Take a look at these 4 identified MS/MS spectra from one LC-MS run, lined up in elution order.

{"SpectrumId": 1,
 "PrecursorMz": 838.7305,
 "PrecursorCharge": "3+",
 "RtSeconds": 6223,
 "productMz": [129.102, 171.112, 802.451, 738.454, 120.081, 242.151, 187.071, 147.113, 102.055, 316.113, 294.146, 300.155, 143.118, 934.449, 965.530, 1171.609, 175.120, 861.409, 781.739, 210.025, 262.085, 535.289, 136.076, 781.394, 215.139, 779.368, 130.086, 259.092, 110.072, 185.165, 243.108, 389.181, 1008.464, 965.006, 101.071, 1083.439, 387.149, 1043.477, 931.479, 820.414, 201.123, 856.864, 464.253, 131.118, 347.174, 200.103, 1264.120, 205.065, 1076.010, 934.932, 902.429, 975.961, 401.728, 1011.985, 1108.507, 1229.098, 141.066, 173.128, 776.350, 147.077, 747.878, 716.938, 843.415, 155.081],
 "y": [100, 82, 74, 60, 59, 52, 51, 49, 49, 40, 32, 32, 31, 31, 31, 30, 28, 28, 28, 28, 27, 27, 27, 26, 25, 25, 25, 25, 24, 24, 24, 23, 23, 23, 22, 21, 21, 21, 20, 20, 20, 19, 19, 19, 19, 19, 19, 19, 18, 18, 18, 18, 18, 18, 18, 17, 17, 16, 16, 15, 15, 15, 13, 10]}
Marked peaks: 102.055 = E immonium | 110.072 = H immonium | 120.081 = F immonium | 129.102 = y1-H2O | 130.086 = y1-NH3 | 136.076 = Y immonium | 143.118 = a2 | 147.113 = y1 | 171.112 = b2 | 242.151 = internal-GIA | 294.146 = y2 | 300.155 = b3 | 316.113 = internal-GEE | 387.149 = internal-GEEA | 401.728 = y8 2+ | 464.253 = y4 | 535.289 = y5 | 738.454 = y8-CH4SO | 776.350 = b7-H2O | 779.368 = y14 2+ | 802.451 = y8 | 856.864 = b14 2+ | 931.479 = y9 | 934.449 = y16 2+ | 1043.477 = y18 2+
Best candidate: LGEEAFFYHSNC(cam)KEPGIAGLM(ox)K
Confidence: firm
Error: -0.9 ppm | Share of listed intensity explained: 53% | Bonds covered: 11 of 21 | Protein's organism: Homo sapiens | Neutral mass: 2513.170 Da

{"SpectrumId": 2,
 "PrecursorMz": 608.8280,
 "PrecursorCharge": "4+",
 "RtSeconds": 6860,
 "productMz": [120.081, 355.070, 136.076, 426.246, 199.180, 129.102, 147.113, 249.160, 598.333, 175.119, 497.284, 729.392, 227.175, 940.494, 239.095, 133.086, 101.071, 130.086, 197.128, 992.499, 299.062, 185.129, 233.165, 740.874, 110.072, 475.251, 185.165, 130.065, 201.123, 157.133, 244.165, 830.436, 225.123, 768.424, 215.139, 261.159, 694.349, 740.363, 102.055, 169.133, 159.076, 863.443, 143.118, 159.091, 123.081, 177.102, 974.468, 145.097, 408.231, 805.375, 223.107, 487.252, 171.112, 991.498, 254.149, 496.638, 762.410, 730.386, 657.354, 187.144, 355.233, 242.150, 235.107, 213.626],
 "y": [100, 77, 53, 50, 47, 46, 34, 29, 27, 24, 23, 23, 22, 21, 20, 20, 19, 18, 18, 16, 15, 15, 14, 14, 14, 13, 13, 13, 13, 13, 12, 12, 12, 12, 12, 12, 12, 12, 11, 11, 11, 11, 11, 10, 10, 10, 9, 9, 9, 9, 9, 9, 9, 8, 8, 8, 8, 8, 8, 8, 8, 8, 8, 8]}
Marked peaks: 101.071 = a1 | 110.072 = H immonium | 120.081 = F immonium | 175.119 = y1 | 213.626 = y4 2+ | 242.150 = internal-IAG | 355.233 = internal-IAGL | 426.246 = y4 | 497.284 = y5 | 598.333 = y6 | 740.363 = b14 2+
Best candidate: QHNSGPNSKPVVSFIAGLTAPPGR picked at isotope +1
Confidence: good
Share of listed intensity explained: 25% | Bonds covered: 5 of 23 | Protein's organism: Homo sapiens | Neutral mass: 2431.283 Da (M+1 peak)

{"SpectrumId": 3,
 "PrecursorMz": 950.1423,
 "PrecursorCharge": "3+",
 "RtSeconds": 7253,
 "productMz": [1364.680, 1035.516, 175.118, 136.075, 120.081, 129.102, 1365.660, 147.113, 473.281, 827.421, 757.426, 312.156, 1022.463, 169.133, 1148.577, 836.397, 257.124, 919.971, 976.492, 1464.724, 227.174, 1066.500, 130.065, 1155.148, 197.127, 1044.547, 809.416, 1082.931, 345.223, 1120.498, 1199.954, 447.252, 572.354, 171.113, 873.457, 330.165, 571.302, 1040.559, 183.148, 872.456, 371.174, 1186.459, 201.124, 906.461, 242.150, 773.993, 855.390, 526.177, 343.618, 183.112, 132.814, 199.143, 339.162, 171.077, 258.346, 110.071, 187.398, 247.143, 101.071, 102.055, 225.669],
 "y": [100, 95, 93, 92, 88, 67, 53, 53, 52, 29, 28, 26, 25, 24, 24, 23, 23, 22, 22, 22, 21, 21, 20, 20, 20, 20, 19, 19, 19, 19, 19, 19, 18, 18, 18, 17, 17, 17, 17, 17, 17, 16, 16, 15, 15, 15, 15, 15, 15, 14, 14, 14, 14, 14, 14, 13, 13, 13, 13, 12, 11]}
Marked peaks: 101.071 = Q immonium | 102.055 = E immonium | 136.075 = Y immonium | 171.113 = internal-AV | 175.118 = y1 | 183.112 = b2-H2O | 201.124 = b2 | 242.150 = internal-LQ | 257.124 = internal-QQ | 312.156 = b3-H2O | 330.165 = b3 | 345.223 = y3 | 371.174 = internal-PLC(cam) | 473.281 = y4 | 571.302 = b5 | 572.354 = y5 | 757.426 = y7 | 809.416 = b7-H2O | 827.421 = b7 | 872.456 = y8 | 873.457 = y8 isotope | 906.461 = b8-H2O | 1035.516 = y9 | 1364.680 = y12
Best candidate: VTELQQQPLC(cam)TSVN(deam)TIYDNAVQGLR
Confidence: firm
Error: -0.8 ppm | Share of listed intensity explained: 48% | Bonds covered: 12 of 24 | Protein's organism: Homo sapiens | Neutral mass: 2847.405 Da

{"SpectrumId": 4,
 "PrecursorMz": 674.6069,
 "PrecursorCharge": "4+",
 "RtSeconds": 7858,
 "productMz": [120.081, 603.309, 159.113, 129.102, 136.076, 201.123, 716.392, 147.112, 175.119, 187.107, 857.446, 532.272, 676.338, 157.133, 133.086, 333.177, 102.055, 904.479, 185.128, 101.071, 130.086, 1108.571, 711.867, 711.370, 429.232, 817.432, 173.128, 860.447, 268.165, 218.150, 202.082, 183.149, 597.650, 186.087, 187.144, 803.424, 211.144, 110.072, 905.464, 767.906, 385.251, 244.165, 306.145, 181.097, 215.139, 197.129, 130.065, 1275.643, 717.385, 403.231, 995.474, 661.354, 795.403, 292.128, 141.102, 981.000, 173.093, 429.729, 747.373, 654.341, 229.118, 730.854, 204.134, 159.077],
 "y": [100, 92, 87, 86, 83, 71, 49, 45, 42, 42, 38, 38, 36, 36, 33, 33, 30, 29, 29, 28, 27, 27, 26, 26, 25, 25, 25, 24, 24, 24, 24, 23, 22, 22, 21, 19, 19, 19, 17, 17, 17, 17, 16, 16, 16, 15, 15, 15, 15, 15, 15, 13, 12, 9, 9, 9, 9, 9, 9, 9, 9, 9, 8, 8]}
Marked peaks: 102.055 = E immonium | 175.119 = y1 | 403.231 = y3 | 532.272 = y4 | 597.650 = b19 3+ | 603.309 = y5 | 711.370 = b15 2+ | 711.867 = b15 2+ isotope | 716.392 = y6 | 767.906 = b16 2+ | 795.403 = b9 | 803.424 = b17 2+ | 817.432 = y7 | 860.447 = b18 2+ | 904.479 = y8 | 981.000 = b21-H2O 2+ | 995.474 = b11 | 1108.571 = b12
Best candidate: KGGPSPGDVEAIKNAIANASTLAEVER picked at isotope +1
Confidence: good
Share of listed intensity explained: 29% | Bonds covered: 14 of 26 | Protein's organism: Homo sapiens | Neutral mass: 2694.398 Da (M+1 peak)

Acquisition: The sample is from Homo sapiens. The sample: strain: primary erythroid progenitor (CFU-E) cells; material: whole cell lysate; clinical group: healthy donor; treatment: unstimulated, growth factor deprived; method: label-free LC-MS/MS, Q Exactive. Protein cleavage by trypsin. Fragmentation mode: HCD.